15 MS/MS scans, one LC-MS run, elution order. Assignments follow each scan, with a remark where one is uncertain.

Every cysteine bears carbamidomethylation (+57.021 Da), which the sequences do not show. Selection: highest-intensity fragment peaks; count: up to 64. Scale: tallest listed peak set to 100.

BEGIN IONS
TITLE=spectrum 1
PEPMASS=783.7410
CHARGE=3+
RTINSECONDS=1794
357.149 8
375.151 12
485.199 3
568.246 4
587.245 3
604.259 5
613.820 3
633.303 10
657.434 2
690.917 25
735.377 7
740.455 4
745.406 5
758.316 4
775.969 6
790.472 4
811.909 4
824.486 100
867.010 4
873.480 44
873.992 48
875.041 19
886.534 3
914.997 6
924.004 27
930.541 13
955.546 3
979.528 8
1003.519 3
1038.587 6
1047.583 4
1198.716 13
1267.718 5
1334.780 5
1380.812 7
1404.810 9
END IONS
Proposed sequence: GTDTQTPAVLS(ph)PSKTQATLKPK (prob. 90%)
Mods: phosphorylation on S11
Chemical formula: C98H170N27O37P
Explained intensity: 60%
Bond coverage: 6 of 21
Neutral mass: 2348.201 Da
Residues whose order the peaks leave open: G1-T4, P7-S11, P12-K14, T15-Q16, A17-K22
Peaks accounted for:
375.15: b(4)
485.20: b(5)-H2O
604.26: b(6)
657.43: y(6)
690.92: y(13)-H3PO4++
775.97: y(15)-H3PO4++
824.49: y(16)-H3PO4++
873.48: y(16)++
886.53: y(8)
915.00: y(17)-H2O++
924.00: y(17)++
979.53: y(18)-NH3++
1198.72: y(11)
1380.81: y(13)-H3PO4

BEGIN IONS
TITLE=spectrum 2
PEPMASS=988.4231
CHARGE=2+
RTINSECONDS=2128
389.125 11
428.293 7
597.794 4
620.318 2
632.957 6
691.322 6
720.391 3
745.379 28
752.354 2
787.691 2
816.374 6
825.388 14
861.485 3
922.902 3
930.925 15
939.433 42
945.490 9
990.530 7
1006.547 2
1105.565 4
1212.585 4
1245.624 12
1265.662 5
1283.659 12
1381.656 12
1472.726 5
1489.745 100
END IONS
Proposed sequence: NNCPFS(ph)ADENYRPLAK (prob. 90%)
Mods: phosphorylation on S6
Chemical formula: C81H123N24O30PS
Explained intensity: 71%
Bond coverage: 5 of 15
Neutral mass: 1974.832 Da
Residues whose order the peaks leave open: N1-C3, P4-A7, N10-R12, P13-K16
Peaks accounted for:
389.13: b(3)
428.29: y(4)
745.38: y(13)-H3PO4++
825.39: y(14)-H3PO4++
861.49: y(7)
922.90: y(15)-NH3++
939.43: precursor-H3PO4++
990.53: y(8)
1105.57: y(9)
1245.62: y(11)-H3PO4
1489.75: y(13)-H3PO4

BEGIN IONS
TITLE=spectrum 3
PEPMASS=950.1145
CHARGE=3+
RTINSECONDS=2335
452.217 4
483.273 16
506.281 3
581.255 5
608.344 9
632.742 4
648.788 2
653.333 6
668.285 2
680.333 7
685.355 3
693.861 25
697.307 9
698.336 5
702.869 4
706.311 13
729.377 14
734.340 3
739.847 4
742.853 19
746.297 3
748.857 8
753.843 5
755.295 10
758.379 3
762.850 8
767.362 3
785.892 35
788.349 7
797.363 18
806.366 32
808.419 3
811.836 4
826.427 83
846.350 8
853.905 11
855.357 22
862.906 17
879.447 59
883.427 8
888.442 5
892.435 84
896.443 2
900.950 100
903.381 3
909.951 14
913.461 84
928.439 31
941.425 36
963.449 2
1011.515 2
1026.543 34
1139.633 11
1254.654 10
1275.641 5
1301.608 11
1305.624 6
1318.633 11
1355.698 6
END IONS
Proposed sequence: LSPHAFKTES(ph)GEETDLISPPQEEVK (prob. 60%) / LS(ph)PHAFKTESGEETDLISPPQEEVK (prob. 15%) / LSPHAFKT(ph)ESGEETDLISPPQEEVK (prob. 15%)
The site of the modification is ambiguous.
Neutral mass: 2847.322 Da
Peaks accounted for under the best match:
581.26: b(10)-NH3++
653.33: b(6)
698.34: b(13)-H3PO4++
729.38: y(6)
748.86: b(14)-H3PO4++
806.37: b(15)-H3PO4++
808.42: y(7)-H2O
826.43: y(7)
846.35: b(15)-H2O++
855.36: b(15)++
862.91: b(16)-H3PO4++
896.44: y(8)-NH3
903.38: b(16)-NH3++
913.46: y(8)
1011.52: b(9)
1026.54: y(9)
1139.63: y(10)
1254.65: y(11)
1355.70: y(12)

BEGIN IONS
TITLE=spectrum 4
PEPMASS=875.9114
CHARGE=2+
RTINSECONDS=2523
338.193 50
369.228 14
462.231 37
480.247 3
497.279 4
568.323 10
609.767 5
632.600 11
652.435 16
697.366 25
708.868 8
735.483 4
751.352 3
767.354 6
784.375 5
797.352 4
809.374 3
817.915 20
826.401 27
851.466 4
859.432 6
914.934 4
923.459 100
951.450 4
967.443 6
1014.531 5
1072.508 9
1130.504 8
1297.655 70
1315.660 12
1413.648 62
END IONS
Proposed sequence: SLHPWYGITPTSS(ph)PK (prob. 35%) / SLHPWYGIT(ph)PTSSPK (prob. 30%) / SLHPWYGITPTS(ph)SPK (prob. 15%) / SLHPWYGITPT(ph)SSPK (prob. 5%)
The site of the modification is ambiguous.
Neutral mass: 1749.808 Da
Peaks accounted for under the best match:
767.35: y(13)-NH3++
784.38: b(6)
797.35: y(7)
967.44: y(9)
1130.50: y(10)
1315.66: y(12)-H3PO4
1413.65: y(12)

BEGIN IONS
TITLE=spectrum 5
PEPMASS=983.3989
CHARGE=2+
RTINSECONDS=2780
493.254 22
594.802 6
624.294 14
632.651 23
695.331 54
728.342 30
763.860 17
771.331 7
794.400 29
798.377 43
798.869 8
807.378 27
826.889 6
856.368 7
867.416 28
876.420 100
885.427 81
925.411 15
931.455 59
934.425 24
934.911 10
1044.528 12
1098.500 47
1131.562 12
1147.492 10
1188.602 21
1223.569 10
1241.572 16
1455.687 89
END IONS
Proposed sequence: VGSAS(ph)S(ph)EGSIHVAMGNFR (prob. 35%) / VGS(ph)ASS(ph)EGSIHVAMGNFR (prob. 35%) / VGS(ph)AS(ph)SEGSIHVAMGNFR (prob. 30%)
The site of the modification is ambiguous.
Neutral mass: 1964.783 Da
Peaks accounted for under the best match:
493.25: y(4)
594.80: y(11)++
624.29: y(5)
695.33: y(6)
794.40: y(7)
856.37: y(16)-H3PO4++
931.46: y(8)
934.43: precursor-H3PO4++
1044.53: y(9)
1131.56: y(10)
1188.60: y(11)

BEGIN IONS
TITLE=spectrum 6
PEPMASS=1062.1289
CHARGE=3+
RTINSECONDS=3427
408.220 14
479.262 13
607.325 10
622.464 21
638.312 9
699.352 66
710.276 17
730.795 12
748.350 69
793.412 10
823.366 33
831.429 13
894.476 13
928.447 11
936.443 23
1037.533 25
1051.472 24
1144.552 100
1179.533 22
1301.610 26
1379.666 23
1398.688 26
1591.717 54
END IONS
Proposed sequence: HEDEQALLDQNS(ph)QTPPPS(ph)PFSVQAFNK (prob. 65%) / HEDEQALLDQNSQT(ph)PPPS(ph)PFSVQAFNK (prob. 30%)
The site of the modification is ambiguous.
Neutral mass: 3183.365 Da
Peaks accounted for under the best match:
408.22: y(3)
479.26: y(4)
607.33: y(5)
699.35: y(13)-H3PO4++
710.28: b(6)
730.80: b(12)++
748.35: y(13)++
793.41: y(7)
823.37: b(7)
936.44: b(8)
1037.53: y(9)
1051.47: b(9)
1179.53: b(10)
1301.61: y(11)
1591.72: b(14)-H3PO4

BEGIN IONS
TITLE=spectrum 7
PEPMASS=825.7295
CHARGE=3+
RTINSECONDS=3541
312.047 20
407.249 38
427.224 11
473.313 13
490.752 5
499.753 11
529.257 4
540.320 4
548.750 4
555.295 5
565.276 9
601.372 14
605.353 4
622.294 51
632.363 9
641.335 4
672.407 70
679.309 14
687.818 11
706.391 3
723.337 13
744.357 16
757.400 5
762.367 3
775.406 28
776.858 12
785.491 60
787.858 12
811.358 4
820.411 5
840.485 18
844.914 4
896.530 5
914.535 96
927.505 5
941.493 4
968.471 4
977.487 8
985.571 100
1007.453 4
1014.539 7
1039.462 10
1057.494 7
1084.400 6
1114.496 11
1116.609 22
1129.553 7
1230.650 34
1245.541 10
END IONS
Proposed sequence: VHGLPTTS(ph)PSGMNMAELAQQVVK (prob. 95%)
Mods: phosphorylation on S8
Chemical formula: C102H172N29O36PS2
Explained intensity: 58%
Bond coverage: 10 of 22
Neutral mass: 2474.167 Da
Residues whose order the peaks leave open: V1-T7, S8-G11, Q20-K23
Peaks accounted for:
473.31: y(4)
548.75: b(11)-H2O++
601.37: y(5)
672.41: y(6)
706.39: b(7)
775.41: b(8)-H3PO4
785.49: y(7)
896.53: y(8)-H2O
914.54: y(8)
985.57: y(9)
1039.46: b(10)-H2O
1114.50: b(11)
1116.61: y(10)
1230.65: y(11)
1245.54: b(12)

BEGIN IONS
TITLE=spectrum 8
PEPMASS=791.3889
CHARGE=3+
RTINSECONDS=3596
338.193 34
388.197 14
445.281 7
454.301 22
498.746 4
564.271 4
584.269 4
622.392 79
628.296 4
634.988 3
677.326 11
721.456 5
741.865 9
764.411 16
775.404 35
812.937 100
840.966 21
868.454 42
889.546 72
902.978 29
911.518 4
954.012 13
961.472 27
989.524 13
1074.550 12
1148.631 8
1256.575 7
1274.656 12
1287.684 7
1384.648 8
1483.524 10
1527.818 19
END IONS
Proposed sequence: DSGPLPT(ph)PPGVSLLGEPPKDYR (prob. 85%)
Mods: phosphorylation on T7
Chemical formula: C103H163N26O36P
Explained intensity: 39%
Bond coverage: 6 of 21
Neutral mass: 2371.145 Da
Residues whose order the peaks leave open: D1-T7, P9-V11, S12-L13, G15-E16, P17-R22
Peaks accounted for:
564.27: y(4)-NH3
764.41: y(14)++
775.40: y(6)
812.94: y(15)++
902.98: y(17)-H3PO4++
961.47: y(8)
1074.55: y(9)
1274.66: y(11)
1527.82: y(14)

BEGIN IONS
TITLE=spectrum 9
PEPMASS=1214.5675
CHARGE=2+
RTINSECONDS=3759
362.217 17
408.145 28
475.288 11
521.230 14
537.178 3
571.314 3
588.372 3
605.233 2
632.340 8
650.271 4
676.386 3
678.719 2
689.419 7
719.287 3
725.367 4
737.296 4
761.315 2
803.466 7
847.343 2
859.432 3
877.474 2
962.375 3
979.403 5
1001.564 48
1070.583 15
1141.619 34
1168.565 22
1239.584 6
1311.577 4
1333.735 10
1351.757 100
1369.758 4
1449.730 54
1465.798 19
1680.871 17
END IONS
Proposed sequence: DYEIESQNPLAS(ph)PTNTLLGSAK (prob. 99%)
Mods: phosphorylation on S12
Chemical formula: C101H163N26O41P
Explained intensity: 88%
Bond coverage: 12 of 21
Neutral mass: 2427.120 Da
Residues whose order the peaks leave open: D1-E3, Q7-N8, P9-L10, P13-T14, L18-K22
Peaks accounted for:
408.15: b(3)
475.29: y(5)
521.23: b(4)
571.31: y(12)-H3PO4++
588.37: y(6)
650.27: b(5)
676.39: y(14)-H3PO4++
689.42: y(7)
719.29: b(6)-H2O
725.37: y(14)++
737.30: b(6)
803.47: y(8)
847.34: b(7)-H2O
962.38: b(8)-NH3
979.40: b(8)
1001.56: y(10)
1070.58: y(11)-H3PO4
1141.62: y(12)-H3PO4
1168.57: y(11)
1239.58: y(12)
1351.76: y(14)-H3PO4
1449.73: y(14)
1465.80: y(15)-H3PO4
1680.87: y(17)-H3PO4

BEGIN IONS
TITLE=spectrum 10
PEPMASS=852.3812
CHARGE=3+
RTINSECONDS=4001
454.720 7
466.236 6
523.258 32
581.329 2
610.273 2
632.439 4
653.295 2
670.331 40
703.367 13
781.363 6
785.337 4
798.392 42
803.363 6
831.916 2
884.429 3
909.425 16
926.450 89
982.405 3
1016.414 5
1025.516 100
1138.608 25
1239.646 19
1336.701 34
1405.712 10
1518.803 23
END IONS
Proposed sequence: DAVFDGSSCIS(ph)PTIVQQFGYQR (prob. 98%)
Mods: phosphorylation on S11
Chemical formula: C108H164N29O39PS
Explained intensity: 92%
Bond coverage: 9 of 21
Neutral mass: 2554.122 Da
Residues whose order the peaks leave open: D1-S11, Y20-R22
Peaks accounted for:
466.24: y(3)
523.26: y(4)
653.30: y(5)-NH3
670.33: y(5)
703.37: y(12)-H3PO4++
781.36: y(6)-NH3
798.39: y(6)
909.43: y(7)-NH3
926.45: y(7)
1025.52: y(8)
1138.61: y(9)
1239.65: y(10)
1336.70: y(11)
1405.71: y(12)-H3PO4
1518.80: y(13)-H3PO4

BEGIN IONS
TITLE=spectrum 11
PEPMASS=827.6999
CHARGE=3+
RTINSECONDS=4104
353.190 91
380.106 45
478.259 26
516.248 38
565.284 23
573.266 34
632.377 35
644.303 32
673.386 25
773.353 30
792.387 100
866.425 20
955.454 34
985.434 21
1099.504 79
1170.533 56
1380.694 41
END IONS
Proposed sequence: (ac)-S(ph)LQYGAEETPLAGSYGAADSFPK (prob. 90%)
Mods: acetylation on the N-terminus and phosphorylation on S1
Chemical formula: C107H158N25O41P
Explained intensity: 64%
Bond coverage: 6 of 22
Neutral mass: 2480.078 Da
Residues whose order the peaks leave open: S1-T9, P10-L11, G13-S14, G16-D19, S20-K23
Peaks accounted for:
478.26: y(4)
516.25: b(4)-H3PO4
573.27: b(5)-H3PO4
644.30: b(6)-H3PO4
773.35: b(7)-H3PO4
792.39: y(8)
955.45: y(9)
1099.50: y(11)
1170.53: y(12)
1380.69: y(14)

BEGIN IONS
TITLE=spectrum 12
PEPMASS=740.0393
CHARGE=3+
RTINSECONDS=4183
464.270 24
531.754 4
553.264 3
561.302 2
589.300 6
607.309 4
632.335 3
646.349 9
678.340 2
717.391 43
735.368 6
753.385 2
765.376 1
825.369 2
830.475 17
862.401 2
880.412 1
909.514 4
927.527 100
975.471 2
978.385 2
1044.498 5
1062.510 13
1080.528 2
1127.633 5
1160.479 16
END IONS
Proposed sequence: EPT(ph)PSIASDISLPIATQELR (prob. 60%) / EPTPS(ph)IASDISLPIATQELR (prob. 25%) / EPTPSIAS(ph)DISLPIATQELR (prob. 10%)
The site of the modification is ambiguous.
Neutral mass: 2217.096 Da
Peaks accounted for under the best match:
464.27: y(8)++
607.31: b(6)-H3PO4
646.35: y(5)
678.34: b(7)-H3PO4
717.39: y(6)
765.38: b(8)-H3PO4
830.48: y(7)
880.41: b(9)-H3PO4
909.51: y(8)-H2O
927.53: y(8)
978.39: b(9)
1080.53: b(11)-H3PO4
1127.63: y(10)
1160.48: b(11)-H2O

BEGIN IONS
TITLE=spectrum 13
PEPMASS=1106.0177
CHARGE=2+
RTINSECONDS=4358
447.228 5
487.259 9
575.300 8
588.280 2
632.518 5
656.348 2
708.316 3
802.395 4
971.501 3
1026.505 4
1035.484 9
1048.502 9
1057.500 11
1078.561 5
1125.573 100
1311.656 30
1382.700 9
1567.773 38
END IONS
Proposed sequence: TYS(ph)LVGQAWPGPLADMAPTR (prob. 65%) / T(ph)YSLVGQAWPGPLADMAPTR (prob. 20%)
The site of the modification is ambiguous.
Neutral mass: 2210.021 Da
Peaks accounted for under the best match:
447.23: b(4)-H3PO4
575.30: y(5)
971.50: y(9)
1125.57: y(11)
1311.66: y(12)
1382.70: y(13)
1567.77: y(15)

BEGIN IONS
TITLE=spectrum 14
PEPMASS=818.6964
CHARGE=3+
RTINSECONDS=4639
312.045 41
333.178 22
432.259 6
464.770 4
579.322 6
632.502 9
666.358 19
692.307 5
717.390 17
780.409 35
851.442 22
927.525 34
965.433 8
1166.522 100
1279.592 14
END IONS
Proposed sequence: LCDFGVSGQLIDS(ph)MANSFVGTR (prob. 90%)
Mods: phosphorylation on S13
Chemical formula: C101H161N28O37PS2
Explained intensity: 60%
Bond coverage: 6 of 21
Neutral mass: 2453.067 Da
Residues whose order the peaks leave open: L1-V6, S7-M14, V19-R22
Peaks accounted for:
432.26: y(4)
579.32: y(5)
666.36: y(6)
692.31: b(6)
780.41: y(7)
851.44: y(8)
1166.52: y(11)-H3PO4
1279.59: y(12)-H3PO4

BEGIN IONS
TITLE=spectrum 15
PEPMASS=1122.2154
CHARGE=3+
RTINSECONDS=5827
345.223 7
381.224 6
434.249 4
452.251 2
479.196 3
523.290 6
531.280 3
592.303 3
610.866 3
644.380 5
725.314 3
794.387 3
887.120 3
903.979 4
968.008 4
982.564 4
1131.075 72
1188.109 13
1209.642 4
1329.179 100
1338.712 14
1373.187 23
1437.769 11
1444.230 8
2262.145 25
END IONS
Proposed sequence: S(ph)PLTAASPGELPTEGAGPDVVEDISHLLADVAR (prob. 75%) / SPLT(ph)AASPGELPTEGAGPDVVEDISHLLADVAR (prob. 10%)
The site of the modification is ambiguous.
Neutral mass: 3363.624 Da
Peaks accounted for under the best match:
345.22: y(3)
452.25: b(5)-H3PO4
479.20: b(4)
523.29: b(6)-H3PO4
531.28: y(5)
644.38: y(6)
1131.08: y(22)++
1209.64: y(11)
1329.18: y(26)++
1338.71: y(12)
1437.77: y(13)

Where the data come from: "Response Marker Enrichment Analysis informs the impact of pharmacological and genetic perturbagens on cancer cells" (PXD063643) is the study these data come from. The sample derives from Homo sapiens. The digest was prepared with trypsin. Spectrometer: Q Exactive.